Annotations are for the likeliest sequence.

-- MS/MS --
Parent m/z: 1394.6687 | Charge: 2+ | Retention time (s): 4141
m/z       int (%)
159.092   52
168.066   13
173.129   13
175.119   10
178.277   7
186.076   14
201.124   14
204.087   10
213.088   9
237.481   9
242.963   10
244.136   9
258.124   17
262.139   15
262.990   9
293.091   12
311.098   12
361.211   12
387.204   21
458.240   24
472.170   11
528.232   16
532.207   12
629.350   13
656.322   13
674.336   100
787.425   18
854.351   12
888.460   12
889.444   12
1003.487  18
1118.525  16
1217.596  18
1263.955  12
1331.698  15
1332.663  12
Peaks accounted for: 262.139 y2 +DK; 361.211 y3 +V; 674.336 y6 +PSE; 787.425 y7 +L; 888.460 y8 +T; 1003.487 y9 +D; 1118.525 y10 +D; 1217.596 y11 +V; 201.124 b2 +SI; 387.204 b3 +W; 458.240 b4 +A; 656.322 y6-18; 173.129 a2; 213.088 int(PD); 258.124 int(WA); 472.170 int(PDN(deam)SG); 528.232 int(PSEVD); 159.092 imm(W)
Sequences that fit: {"SIWAFGPDN(deam)SGPN(deam)ILVDDTLPSEVDK": "weak", "SIWAFGPDNSGPN(deam)ILVDDTLPSEVDK isolated at M+1": "very weak", "SIWAFGPDN(deam)SGPNILVDDTLPSEVDK isolated at M+1": "very weak"}
The 1 Da shift has two readings: isotope or deamidation.

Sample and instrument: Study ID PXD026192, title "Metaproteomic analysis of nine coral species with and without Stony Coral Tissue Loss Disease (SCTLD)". Sample details: organism: Pseudodiploria clivosa; material: coral nubbin (tissue with skeleton). Proteins were cut into peptides with trypsin. Acquired on Orbitrap Fusion Lumos.